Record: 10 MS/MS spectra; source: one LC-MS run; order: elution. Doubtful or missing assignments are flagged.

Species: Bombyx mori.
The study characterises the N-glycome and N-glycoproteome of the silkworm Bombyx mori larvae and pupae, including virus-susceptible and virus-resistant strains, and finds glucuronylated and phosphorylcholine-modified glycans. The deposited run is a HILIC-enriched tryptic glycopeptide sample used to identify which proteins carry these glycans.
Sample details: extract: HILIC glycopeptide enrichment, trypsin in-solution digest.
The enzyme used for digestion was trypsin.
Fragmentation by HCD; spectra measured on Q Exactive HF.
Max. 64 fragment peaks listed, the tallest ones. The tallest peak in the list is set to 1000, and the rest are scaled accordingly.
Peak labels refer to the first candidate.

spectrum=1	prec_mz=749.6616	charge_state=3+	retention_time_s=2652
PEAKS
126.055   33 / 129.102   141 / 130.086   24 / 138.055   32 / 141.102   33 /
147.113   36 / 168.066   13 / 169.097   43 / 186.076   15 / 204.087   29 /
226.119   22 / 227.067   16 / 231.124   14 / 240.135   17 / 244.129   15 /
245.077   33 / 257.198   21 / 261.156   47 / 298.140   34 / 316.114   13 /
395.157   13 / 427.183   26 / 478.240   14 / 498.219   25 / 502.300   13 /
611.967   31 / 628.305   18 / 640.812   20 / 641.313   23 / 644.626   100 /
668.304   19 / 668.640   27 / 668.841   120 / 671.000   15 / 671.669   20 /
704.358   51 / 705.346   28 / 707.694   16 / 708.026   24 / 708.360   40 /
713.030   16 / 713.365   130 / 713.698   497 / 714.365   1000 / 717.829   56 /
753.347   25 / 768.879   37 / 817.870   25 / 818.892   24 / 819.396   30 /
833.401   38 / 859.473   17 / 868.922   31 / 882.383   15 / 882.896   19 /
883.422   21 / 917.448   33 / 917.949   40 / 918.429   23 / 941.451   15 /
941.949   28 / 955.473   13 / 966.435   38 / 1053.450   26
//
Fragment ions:
y9 1053.450
y14^2+ 717.829
y15^2+ 753.347
y16^2+ 817.870
y17^2+ 882.383
y19^2+ 966.435
y19^3+ 644.626
y20^3+ 668.304
b2 245.077
b3 316.114
y9-H3PO4 955.473
y9-H3PO4^2+ 478.240
y14-H3PO4^2+ 668.841
y15-H3PO4^2+ 704.358
y16-H3PO4^2+ 768.879
y17-H3PO4^2+ 833.401
y18-H3PO4^2+ 868.922
y19-H3PO4^2+ 917.448
b2-H2O 227.067
b4-H2O 395.157
y20^3+ isotope 668.640
y19-H3PO4^2+ isotope 917.949
Sequences that fit:
- EDAPAEEAPAAAAPAGDRQSS[Phospho]R | about even, 45%
- EDAPAEEAPAAAAPAGDRQS[Phospho]SR | about even, 40%
The site of the modification is ambiguous.
From protein: Myosin regulatory light chain 2 (Q1HPS0)
Organism: Bombyx mori

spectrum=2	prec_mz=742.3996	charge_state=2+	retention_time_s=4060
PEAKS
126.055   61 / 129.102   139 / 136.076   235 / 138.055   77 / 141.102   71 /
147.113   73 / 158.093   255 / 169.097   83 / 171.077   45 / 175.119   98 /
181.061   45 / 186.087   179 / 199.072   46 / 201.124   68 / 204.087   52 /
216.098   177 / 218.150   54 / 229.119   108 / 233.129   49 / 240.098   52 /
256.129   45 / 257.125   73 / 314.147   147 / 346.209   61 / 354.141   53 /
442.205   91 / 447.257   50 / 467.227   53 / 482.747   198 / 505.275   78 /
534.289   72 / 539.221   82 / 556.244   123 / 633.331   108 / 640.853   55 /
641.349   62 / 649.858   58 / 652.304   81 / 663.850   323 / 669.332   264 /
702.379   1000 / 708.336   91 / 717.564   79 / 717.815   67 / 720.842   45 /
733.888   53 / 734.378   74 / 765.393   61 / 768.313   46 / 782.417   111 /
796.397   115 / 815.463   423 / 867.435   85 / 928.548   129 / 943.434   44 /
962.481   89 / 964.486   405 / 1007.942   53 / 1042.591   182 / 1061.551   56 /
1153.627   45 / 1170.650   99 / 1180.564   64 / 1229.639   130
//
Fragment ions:
y1 147.113
y2 218.150
y4 346.209
y5 447.257
y6 534.289
y8 702.379
y9 815.463
y10 928.548
y11 1042.591
y12 1170.650
y13^2+ 649.858
b2 186.087
b3 314.147
b4 442.205
b5 556.244
b6 669.332
b7 782.417
y1-H2O 129.102
y2-NH3 201.124
y12-NH3 1153.627
y13-H2O^2+ 640.853
y13-NH3^2+ 641.349
b5-NH3 539.221
b6-NH3 652.304
b7-NH3 765.393
a2 158.093
p-NH3^2+ 733.888
PA-CO internal 141.102
PA internal 169.097
PAS internal 256.129
QQ internal 257.125
Sequences that fit:
- [Carbamidomethyl]-GAQQNIIPASTGAAK | about even, 55%

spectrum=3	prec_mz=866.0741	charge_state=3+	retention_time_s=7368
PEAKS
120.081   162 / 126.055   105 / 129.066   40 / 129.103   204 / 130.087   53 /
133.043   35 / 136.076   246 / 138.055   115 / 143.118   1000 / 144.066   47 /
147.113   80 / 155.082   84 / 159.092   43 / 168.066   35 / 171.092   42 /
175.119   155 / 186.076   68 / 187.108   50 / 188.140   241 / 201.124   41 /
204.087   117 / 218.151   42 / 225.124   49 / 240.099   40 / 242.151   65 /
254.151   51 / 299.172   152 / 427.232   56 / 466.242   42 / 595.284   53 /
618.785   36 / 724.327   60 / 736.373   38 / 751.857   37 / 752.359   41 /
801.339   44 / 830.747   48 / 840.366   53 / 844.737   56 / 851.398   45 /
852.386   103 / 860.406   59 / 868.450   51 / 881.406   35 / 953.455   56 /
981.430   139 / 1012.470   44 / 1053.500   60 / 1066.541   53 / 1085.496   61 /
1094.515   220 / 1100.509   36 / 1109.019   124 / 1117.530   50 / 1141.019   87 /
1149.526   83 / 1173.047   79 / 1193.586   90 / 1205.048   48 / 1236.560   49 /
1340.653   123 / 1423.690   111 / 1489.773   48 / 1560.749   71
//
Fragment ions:
y1 175.119
y3 466.242
y4 595.284
y5 724.327
y6 852.386
y7 981.430
y8 1094.515
y9 1193.586
y10 1340.653
y13^2+ 881.406
y16^2+ 1085.496
y17^2+ 1149.526
b2 299.172
b3 427.232
b11^2+ 751.857
y11-CH4SO 1423.690
y12-CH4SO 1560.749
y16-CH4SO^2+ 1053.500
y17-CH4SO^2+ 1117.530
y17-NH3^2+ 1141.019
y18-NH3^2+ 1205.048
a1 143.118
p-CH4SO^3+ 844.737
p-NH3^3+ 860.406
immonium F 120.081
immonium Y 136.076
b11^2+ isotope 752.359
Sequences that fit:
- [Carbamidomethyl]-LQQFFNHHM[Oxidation]FVLEQEEYQR | more likely than not, 70%

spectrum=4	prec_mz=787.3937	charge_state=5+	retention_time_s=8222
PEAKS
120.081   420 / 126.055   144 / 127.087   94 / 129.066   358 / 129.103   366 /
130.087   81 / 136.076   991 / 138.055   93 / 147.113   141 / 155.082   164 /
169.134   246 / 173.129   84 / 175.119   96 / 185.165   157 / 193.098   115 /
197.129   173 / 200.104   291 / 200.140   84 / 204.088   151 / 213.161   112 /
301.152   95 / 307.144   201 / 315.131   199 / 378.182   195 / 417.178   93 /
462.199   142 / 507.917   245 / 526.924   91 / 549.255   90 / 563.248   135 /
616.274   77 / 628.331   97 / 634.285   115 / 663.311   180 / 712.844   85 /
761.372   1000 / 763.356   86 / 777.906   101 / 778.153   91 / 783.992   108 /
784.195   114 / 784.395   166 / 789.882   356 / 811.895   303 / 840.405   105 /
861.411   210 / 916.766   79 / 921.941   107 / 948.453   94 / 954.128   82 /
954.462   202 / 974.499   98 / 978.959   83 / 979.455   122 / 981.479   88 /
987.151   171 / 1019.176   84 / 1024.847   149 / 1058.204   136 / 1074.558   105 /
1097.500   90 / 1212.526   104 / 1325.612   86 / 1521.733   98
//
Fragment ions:
y1 147.113
y2 307.144
y3 378.182
y5 628.331
y9 1097.500
y9^2+ 549.255
y10 1212.526
y11 1325.612
y11^2+ 663.311
y12^2+ 712.844
y13 1521.733
y13^2+ 761.372
y13^3+ 507.917
y14^2+ 811.895
y16^2+ 921.941
y17^2+ 978.959
y25^3+ 954.128
y26^3+ 987.151
y27^3+ 1024.847
b2 129.066
b3 200.104
b4 315.131
b5 462.199
b6 563.248
b7 634.285
b9 861.411
b10 974.499
b21^2+ 1074.558
y1-H2O 129.103
y1-NH3 130.087
b7-H2O 616.274
p-NH3^5+ 783.992
PG-CO internal 127.087
PG internal 155.082
PV-CO internal 169.134
VI-CO internal 185.165
PV internal 197.129
VI internal 213.161
TAQ internal 301.152
immonium F 120.081
immonium Y 136.076
p-NH3^5+ isotope 784.195
p-NH3^5+ 2nd isotope 784.395
y25^3+ isotope 954.462
y17^2+ isotope 979.455
Sequences that fit:
- GAADFTAQVIVLNH[Carbamidomethyl]PGQISNGYTPVLDC[Carbamidomethyl]HTAHIAC[Carbamidomethyl]K | more likely than not, 65%

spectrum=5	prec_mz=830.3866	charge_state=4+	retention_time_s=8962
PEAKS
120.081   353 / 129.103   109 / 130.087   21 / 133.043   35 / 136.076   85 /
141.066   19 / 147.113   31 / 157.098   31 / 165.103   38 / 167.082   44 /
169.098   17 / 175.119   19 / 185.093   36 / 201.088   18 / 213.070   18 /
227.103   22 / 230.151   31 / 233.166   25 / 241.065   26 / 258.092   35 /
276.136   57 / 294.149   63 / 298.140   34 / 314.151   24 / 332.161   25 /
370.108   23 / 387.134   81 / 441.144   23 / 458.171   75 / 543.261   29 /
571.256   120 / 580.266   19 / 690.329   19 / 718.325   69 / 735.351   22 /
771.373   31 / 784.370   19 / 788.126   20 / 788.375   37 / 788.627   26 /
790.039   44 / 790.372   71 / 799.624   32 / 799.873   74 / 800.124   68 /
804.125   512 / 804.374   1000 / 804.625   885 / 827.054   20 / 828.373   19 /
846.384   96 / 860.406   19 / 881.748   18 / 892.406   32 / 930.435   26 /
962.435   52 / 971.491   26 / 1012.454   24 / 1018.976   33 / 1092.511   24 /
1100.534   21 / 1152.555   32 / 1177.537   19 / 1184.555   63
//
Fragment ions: none
Sequences that fit: unidentified

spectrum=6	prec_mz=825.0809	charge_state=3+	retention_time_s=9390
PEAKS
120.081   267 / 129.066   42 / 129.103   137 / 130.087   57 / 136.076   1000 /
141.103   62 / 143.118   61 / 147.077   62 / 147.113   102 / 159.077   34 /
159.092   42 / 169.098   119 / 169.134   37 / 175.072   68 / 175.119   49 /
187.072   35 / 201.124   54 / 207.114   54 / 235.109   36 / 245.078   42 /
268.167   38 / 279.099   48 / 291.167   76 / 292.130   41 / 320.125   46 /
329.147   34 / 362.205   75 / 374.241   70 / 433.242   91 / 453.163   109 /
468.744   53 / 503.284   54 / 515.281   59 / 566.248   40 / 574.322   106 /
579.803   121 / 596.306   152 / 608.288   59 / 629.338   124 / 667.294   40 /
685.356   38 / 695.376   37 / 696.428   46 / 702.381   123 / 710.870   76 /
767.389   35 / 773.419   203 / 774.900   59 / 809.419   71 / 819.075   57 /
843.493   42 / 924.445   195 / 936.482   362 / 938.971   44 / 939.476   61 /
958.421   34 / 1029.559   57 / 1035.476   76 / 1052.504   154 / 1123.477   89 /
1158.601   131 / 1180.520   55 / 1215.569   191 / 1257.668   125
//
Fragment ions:
y1 147.113
y3 291.167
y4 362.205
y5 433.242
y6 596.306
y7 695.376
y8 809.419
y9 924.445
y10 1052.504
y11 1215.569
y11^2+ 608.288
b6 696.428
b7 843.493
b9 1029.559
b9^2+ 515.281
b10 1158.601
b10^2+ 579.803
b11 1257.668
b11^2+ 629.338
b12^2+ 710.870
b13^2+ 774.900
b16^2+ 938.971
y1-H2O 129.103
y1-NH3 130.087
y10-NH3 1035.476
p-NH3^3+ 819.075
AG internal 129.066
AD-CO internal 159.077
AD internal 187.072
YA-CO internal 207.114
YA internal 235.109
DE internal 245.078
YQ internal 292.130
DNV internal 329.147
immonium F 120.081
immonium Y 136.076
b16^2+ isotope 939.476
Sequences that fit:
- KHGLFLFADEVYQDNVYAAGSK as its M+1 isotope | almost certain, 99%
PTMs: none
Elemental formula: C114H166N28O34
From protein: alanine transaminase (A0A8R2LY49)
Organism: Bombyx mori
Order not fixed by the main ion series: K1-L6, A8-D9, G20-S21

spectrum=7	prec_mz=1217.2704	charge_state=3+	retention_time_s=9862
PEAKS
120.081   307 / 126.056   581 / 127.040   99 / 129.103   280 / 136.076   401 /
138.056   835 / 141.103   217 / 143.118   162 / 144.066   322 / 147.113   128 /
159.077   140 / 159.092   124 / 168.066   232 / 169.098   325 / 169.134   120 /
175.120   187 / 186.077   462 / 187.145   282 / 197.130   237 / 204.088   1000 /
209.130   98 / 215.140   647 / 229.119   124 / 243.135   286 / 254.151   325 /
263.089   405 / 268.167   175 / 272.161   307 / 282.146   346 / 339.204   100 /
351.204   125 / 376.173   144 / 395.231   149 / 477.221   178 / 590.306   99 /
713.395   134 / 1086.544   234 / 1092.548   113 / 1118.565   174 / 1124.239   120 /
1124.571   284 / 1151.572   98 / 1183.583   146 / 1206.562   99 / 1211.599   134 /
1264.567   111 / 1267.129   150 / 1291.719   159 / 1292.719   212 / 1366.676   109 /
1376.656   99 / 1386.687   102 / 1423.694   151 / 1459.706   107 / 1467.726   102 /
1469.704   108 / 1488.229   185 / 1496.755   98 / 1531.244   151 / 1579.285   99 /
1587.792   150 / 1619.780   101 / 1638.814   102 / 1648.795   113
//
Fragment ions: none
Sequences that fit: no confident match

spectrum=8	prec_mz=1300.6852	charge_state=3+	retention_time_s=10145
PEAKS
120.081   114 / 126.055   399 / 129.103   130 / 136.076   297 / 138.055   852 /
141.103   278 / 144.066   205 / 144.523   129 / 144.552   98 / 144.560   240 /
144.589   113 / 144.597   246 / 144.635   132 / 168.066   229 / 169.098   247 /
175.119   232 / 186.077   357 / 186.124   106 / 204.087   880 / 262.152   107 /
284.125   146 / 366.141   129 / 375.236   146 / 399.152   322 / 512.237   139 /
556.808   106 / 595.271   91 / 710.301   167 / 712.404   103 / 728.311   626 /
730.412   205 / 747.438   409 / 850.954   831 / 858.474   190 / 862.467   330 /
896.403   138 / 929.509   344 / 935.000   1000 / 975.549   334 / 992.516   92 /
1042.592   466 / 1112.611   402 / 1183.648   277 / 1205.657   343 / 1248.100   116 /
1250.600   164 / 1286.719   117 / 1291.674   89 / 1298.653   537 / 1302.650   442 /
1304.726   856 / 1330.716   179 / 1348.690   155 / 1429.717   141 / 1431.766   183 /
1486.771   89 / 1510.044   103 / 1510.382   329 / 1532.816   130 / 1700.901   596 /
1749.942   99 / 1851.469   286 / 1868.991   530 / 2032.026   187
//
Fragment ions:
y1 175.119
y2 262.152
y3 375.236
y7 747.438
y8 862.467
y9 975.549
y10 1112.611
y10^2+ 556.808
y11 1183.648
y12 1330.716
y13 1431.766
y14 1532.816
y16 1700.901
y16^2+ 850.954
y18 1868.991
y18^2+ 935.000
y19^2+ 992.516
y25^2+ 1298.653
y27^2+ 1429.717
b1 186.124
b7 730.412
b8 858.474
b9 929.509
b10 1042.592
b11 1205.657
b12 1304.726
b19 2032.026
b7-H2O 712.404
b12-H2O 1286.719
PA-CO internal 141.103
PA internal 169.098
PAD internal 284.125
PADD internal 399.152
PADDL internal 512.237
immonium F 120.081
immonium Y 136.076
Sequences that fit:
- [Carbamidomethyl]-KGSITSVQAIYVPADDLTDPAPATTFAHLDATTVLSR | about even, 50%

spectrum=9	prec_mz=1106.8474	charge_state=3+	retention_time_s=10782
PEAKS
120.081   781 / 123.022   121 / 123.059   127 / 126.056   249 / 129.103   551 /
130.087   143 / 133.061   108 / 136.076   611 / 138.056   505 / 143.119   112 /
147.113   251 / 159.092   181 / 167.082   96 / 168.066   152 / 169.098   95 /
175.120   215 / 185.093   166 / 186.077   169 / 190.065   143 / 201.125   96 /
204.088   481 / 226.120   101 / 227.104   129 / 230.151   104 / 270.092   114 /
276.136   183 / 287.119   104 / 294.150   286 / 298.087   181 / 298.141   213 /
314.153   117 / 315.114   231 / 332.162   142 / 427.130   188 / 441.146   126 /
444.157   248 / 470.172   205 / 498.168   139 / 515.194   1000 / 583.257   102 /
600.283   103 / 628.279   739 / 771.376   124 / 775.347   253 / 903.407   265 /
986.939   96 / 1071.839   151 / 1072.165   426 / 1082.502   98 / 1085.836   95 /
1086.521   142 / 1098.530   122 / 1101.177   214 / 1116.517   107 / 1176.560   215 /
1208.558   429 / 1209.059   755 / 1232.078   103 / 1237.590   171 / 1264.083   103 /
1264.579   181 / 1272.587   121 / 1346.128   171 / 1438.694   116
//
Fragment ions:
y1 147.113
y2 294.150
y6 771.376
y10 1237.590
y19^2+ 1116.517
y21^2+ 1208.558
y22^2+ 1272.587
y23^2+ 1346.128
b2 315.114
b3 444.157
b4 515.194
b5 628.279
b6 775.347
b7 903.407
y1-H2O 129.103
y1-NH3 130.087
y2-CH4SO 230.151
y21-CH4SO^2+ 1176.560
y22-NH3^2+ 1264.083
a1 190.065
a2 287.119
a5 600.283
PS-H2O internal 167.082
PS internal 185.093
TV internal 201.125
QP internal 226.120
PE internal 227.104
FQ internal 276.136
PEA internal 298.141
PSF-H2O internal 314.153
PSF internal 332.162
immonium F 120.081
immonium Y 136.076
y21^2+ isotope 1209.059
y22-NH3^2+ isotope 1264.579
Sequences that fit:
- [Carbamidomethyl]-C[Carbamidomethyl]PEALFQPSFLGMESC[Carbamidomethyl]GIHETVYNSIM[Oxidation]K | less likely, 35%

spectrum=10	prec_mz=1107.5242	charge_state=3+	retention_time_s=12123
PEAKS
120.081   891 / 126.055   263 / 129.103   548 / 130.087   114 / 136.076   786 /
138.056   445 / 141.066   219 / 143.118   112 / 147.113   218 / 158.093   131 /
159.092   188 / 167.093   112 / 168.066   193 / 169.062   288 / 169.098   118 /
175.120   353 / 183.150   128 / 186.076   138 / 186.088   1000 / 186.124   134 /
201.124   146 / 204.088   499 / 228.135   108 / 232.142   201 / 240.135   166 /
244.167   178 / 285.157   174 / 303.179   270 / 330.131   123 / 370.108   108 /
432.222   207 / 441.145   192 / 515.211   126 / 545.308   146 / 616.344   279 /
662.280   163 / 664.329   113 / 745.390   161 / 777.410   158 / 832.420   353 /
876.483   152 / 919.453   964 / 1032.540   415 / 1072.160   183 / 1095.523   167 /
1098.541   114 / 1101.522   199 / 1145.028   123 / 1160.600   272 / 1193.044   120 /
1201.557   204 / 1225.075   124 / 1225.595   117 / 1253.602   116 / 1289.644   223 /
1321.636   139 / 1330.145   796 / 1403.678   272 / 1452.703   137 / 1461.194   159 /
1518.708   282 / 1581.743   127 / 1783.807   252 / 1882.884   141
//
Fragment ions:
y1 175.120
y2 232.142
y3 303.179
y4 432.222
y5 545.308
y6 616.344
y7 745.390
y8 832.420
y9 919.453
y10 1032.540
y11 1160.600
y12 1289.644
y13 1452.703
y14 1581.743
y16 1783.807
y17 1882.884
y19^2+ 1095.523
y21^2+ 1225.075
y23^2+ 1330.145
y24^2+ 1403.678
y25^2+ 1461.194
y26^2+ 1518.708
b2 186.088
b3 285.157
b5 515.211
b6 662.280
b20^2+ 1201.557
y23-NH3^2+ 1321.636
b2-NH3 169.062
b20-NH3^2+ 1193.044
a2 158.093
p-H2O^3+ 1101.522
LS internal 201.124
VDD internal 330.131
PLC[Carbamidomethyl]VH[Carbamidomethyl] internal 664.329
PLC[Carbamidomethyl]VH[Carbamidomethyl]L internal 777.410
immonium F 120.081
immonium Y 136.076
Sequences that fit:
- ANVDDFPLC[Carbamidomethyl]VH[Carbamidomethyl]LVSDEYEQLSSEALEAGR | more likely than not, 70%